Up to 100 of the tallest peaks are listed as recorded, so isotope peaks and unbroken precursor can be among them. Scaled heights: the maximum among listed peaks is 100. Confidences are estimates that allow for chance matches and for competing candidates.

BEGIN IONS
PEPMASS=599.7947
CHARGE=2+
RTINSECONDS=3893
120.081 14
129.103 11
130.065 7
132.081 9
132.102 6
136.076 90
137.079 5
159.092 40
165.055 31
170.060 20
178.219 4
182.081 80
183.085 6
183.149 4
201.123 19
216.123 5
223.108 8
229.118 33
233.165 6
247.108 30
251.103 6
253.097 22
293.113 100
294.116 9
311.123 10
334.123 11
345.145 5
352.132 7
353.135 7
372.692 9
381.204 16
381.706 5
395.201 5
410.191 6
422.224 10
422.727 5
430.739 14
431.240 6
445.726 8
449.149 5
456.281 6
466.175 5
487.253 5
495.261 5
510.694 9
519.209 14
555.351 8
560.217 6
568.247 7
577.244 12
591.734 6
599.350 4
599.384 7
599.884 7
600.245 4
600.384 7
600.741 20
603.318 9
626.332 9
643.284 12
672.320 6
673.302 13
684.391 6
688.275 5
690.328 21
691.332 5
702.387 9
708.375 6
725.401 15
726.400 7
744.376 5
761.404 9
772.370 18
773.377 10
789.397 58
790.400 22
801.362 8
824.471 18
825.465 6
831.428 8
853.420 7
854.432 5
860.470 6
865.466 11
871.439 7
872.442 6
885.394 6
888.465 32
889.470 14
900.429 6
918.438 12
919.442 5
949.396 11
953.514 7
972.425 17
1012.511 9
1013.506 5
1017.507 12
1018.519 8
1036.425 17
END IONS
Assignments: {"136.076": "Y immonium", "137.079": "Y immonium 13C", "159.092": "W immonium", "182.081": "y1", "183.085": "y1 13C", "201.123": "int(VE-CO)", "229.118": "int(VE)", "293.113": "y2-H2O", "294.116": "y2-H2O 13C", "311.123": "y2", "334.123": "b2", "395.201": "b6^2", "410.191": "y3", "449.149": "b3", "456.281": "int(DKLV)", "560.217": "b4-NH3", "577.244": "b4", "626.332": "b5-CH4SO", "672.320": "b5-H2O", "673.302": "b5-NH3", "690.328": "b5", "691.332": "b5 13C", "725.401": "b6-CH4SO", "726.400": "b6-CH4SO 13C", "761.404": "a6", "772.370": "b6-NH3", "773.377": "b6-NH3 13C", "789.397": "b6", "790.400": "b6 13C", "824.471": "b7-CH4SO", "860.470": "a7", "865.466": "y7", "871.439": "b7-NH3", "872.442": "b7-NH3 13C", "888.465": "b7", "889.470": "b7 13C", "953.514": "b8-CH4SO", "1012.511": "y8", "1013.506": "y8 13C", "1017.507": "b8", "1018.519": "b8 13C"}
Putative IDs:
#1 WM(+15.99)DKLVVEY (very strong, 99%)
PTMs: oxidation on M2
Calculated monoisotopic mass: 1197.5740 Da
Explained intensity: 59%
Backbone bonds with an ion: 8 of 8
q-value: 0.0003
Protein match: Monoacylglycerol lipase ABHD2 (ABHD2, P08910)
Species: Homo sapiens
Measured neutral mass: 1197.575 Da

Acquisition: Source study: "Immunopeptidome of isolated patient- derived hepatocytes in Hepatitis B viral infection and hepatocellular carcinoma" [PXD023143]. Source organism: Homo sapiens. Sample conditions: extract: HLA-I bound peptides (immunoprecipitation). No protease was added before measurement. Fragmentation by HCD; spectra measured on Orbitrap Fusion Lumos.